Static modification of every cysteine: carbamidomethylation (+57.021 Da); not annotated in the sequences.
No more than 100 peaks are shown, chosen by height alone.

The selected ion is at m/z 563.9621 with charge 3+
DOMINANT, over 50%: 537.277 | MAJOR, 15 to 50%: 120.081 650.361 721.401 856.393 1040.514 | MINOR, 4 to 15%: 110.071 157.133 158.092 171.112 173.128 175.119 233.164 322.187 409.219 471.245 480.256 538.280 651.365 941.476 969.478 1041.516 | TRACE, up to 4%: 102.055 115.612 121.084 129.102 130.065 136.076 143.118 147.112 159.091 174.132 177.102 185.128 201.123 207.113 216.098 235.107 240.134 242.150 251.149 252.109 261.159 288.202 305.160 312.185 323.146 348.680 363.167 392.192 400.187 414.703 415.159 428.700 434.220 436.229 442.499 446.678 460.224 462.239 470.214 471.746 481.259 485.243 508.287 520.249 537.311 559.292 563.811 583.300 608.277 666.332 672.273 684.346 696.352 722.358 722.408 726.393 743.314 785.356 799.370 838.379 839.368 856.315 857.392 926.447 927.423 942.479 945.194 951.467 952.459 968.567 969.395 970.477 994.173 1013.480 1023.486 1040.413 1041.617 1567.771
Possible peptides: {"LAHNFTDGLAIGASFR": "almost certain"}
PTMs: none
Molecular formula: C76H116N22O22
Precursor error: +0.6 ppm
Explained intensity: 80%
Backbone bonds with an ion: 13 of 15
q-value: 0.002
Measured neutral mass: 1688.864 Da
Specificity: one end was not made by the enzyme
Order not shown by the fragments: L1-A2, S14-F15
Fragment ions: imm. H 110.071, imm. F 120.081, imm. F M+1 121.084, GL-CO internal 143.118, a2+ 157.133, y1-NH3+ 158.092, GL internal 171.112, y1+ 175.119, b2+ 185.128, SF-CO internal 207.113, GAS internal 216.098, SF internal 235.107, GLA internal 242.150, HN internal 252.109, y2-NH3+ 305.160, b3+ 322.187, AHN internal 323.146, NFT internal 363.167, y3-NH3+ 392.192, b7++ 400.187, y3+ 409.219, b8++ 428.700, b4+ 436.229, AHNF internal 470.214, y4+ 480.256, y4+ M+1 481.259, b9++ 485.243, y5-NH3+ 520.249, y5+ 537.277, y5+ M+1 538.280, b5+ 583.300, y6+ 650.361, y6+ M+1 651.365, b6-H2O+ 666.332, b6+ 684.346, y7+ 721.401, y7+ M+1 722.408, b7+ 799.370, b8-H2O+ 838.379, b8-NH3+ 839.368, b8+ 856.393, b8+ M+1 857.392, a9+ 941.476, a9+ M+1 942.479, b9-H2O+ 951.467, b9-NH3+ 952.459, b9+ 969.478, b9+ M+1 970.477, b10-NH3+ 1023.486, b10+ 1040.514, b10+ M+1 1041.516

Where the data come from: The sample under study is from Sus scrofa domesticus. Experimental condition: material: cerebellar synaptosome AMPA receptor complexes; treatment: GluA4 nanobody (Nb74) pull-down. Protein digestion was performed with trypsin. The peptide ions were fragmented by HCD; the mass spectrometer was Q Exactive Plus.